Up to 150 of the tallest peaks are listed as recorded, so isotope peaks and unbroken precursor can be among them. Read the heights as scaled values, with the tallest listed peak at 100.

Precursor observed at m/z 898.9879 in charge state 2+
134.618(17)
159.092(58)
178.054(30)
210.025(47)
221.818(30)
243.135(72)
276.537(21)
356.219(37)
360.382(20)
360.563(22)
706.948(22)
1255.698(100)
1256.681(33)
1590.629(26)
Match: EILWPGMVLLAGNVER 60%
Fragment matches:
ion	m/z
imm. W	159.092
b2	243.135
b3	356.219
y12	1255.698

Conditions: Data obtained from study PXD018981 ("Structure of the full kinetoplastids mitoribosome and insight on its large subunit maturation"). Organisms in this study: Leishmania tarentolae and Trypanosoma cruzi cruzi. The proteins underwent trypsin digestion. The instrument in this experiment was Q Exactive; ions were fragmented by HCD.